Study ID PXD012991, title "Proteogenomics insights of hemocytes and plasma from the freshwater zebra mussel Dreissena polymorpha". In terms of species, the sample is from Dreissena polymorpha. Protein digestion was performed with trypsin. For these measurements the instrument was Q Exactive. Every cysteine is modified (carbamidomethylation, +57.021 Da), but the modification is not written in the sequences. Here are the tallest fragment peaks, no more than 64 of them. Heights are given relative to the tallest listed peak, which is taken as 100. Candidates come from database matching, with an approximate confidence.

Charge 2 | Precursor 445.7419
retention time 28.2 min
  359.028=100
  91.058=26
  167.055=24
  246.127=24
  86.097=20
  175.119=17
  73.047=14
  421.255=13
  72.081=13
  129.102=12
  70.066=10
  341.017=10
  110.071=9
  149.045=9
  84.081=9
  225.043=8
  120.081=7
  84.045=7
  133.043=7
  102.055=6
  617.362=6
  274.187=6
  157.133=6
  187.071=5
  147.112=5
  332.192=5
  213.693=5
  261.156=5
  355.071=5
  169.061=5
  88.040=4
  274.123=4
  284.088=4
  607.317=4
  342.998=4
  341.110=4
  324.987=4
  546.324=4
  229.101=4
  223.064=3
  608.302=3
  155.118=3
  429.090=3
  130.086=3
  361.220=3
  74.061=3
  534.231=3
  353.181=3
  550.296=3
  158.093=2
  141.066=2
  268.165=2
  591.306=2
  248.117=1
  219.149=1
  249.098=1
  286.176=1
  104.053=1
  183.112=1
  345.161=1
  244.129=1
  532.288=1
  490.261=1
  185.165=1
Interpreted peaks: 147.112: y(1) +K; 261.156: y(2) +N; 332.192: y(3) +A; 546.324: y(5) +TI; 617.362: y(6) +A; 274.123: b(2) +CL; 345.161: b(3) +A; 129.102: y(1)-H2O; 130.086: y(1)-NH3; 244.129: y(2)-NH3; 133.043: a(1); 246.127: a(2); 74.061: immonium T; 84.081: immonium K-NH3; 86.097: immonium L/I
Proposed peptide: CLATIANK
P(correct): 0.99
Mods: only the fixed ones
Calculated monoisotopic mass: 889.4691 Da
Mass error: +0.1 ppm
Backbone bonds with an ion: 5 of 7
From protein: Maestro heat-like repeat-containing protein family member 1 (DPMN_177843, A0A9D4IM11)
Precursor neutral mass: 889.469 Da